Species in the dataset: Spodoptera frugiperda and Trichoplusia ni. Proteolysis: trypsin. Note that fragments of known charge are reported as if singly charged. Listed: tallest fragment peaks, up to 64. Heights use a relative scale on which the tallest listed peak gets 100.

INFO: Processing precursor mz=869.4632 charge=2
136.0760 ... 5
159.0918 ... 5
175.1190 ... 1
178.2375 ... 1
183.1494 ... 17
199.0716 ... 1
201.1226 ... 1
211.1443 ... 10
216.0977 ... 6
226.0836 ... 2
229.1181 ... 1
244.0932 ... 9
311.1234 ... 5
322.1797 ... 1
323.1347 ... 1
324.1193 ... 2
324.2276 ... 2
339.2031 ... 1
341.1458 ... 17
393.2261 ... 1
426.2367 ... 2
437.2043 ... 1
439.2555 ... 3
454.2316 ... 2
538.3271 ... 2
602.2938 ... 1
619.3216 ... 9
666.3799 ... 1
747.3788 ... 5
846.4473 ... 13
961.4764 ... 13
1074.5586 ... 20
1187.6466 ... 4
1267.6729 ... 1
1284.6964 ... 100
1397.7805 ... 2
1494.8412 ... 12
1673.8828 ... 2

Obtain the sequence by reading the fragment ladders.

Precursor (2+) at m/z 869.4632: neutral mass 1736.912 Da.

y ions in order from the C-terminus, measured from water plus a proton (19.018):
y1 175.1190: +156.1012 = R
y3 393.2261: +218.1071 = a gap consistent with A + F
y5 619.3216: +226.0955 = a gap consistent with E + P
y6 747.3788: +128.0572 = Q
y7 846.4473: +99.0685 = V
y8 961.4764: +115.0291 = D
y9 1074.5586: +113.0822 = L/I
y10 1187.6466: +113.0880 = L/I
y11 1284.6964: +97.0498 = P
y12 1397.7805: +113.0841 = L/I
y13 1494.8412: +97.0607 = P
From: last y ion; to: whole peptide (MH+); difference: 243.08 = a gap consistent with D + Q, or E + N

From a start of one proton (1.007), the b ions read from the N-terminal end:
b2 244.0932: +243.0859 = a gap consistent with D + Q, or E + N, or G + W
b3 341.1458: +97.0526 = P
b4 454.2316: +113.0858 = L/I

What the steps support is [243.0859 Da]PLPLLDVQ[226.0955 Da][218.1071 Da]R; they leave the rest open. Any L could be I.

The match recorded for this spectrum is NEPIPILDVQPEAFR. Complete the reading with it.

243.0859: NE, 243.086 by calculation
226.0955: PE, 226.095 by calculation
218.1071: AF, 218.106 by calculation
Peptide mass: 1736.910 Da (calculated).

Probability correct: 0.99
Fragment matches: y1 175.1190, y3 393.2261, y5 619.3216, y6 747.3788, y7 846.4473, y8 961.4764, y9 1074.5586, y10 1187.6466, y11 1284.6964, y12 1397.7805, y13 1494.8412, b2 244.0932, b3 341.1458, b4 454.2316, y5-NH3 602.2938, y11-NH3 1267.6729, b2-H2O 226.0836, b3-H2O 323.1347, b3-NH3 324.1193, b4-NH3 437.2043, a2 216.0977, a4 426.2367, int PI-CO 183.1494, int LD-CO 201.1226, int PI 211.1443, int LD 229.1181, int IPI 324.2276, int PILD 439.2555, int PILDV 538.3271, int PILDVQ 666.3799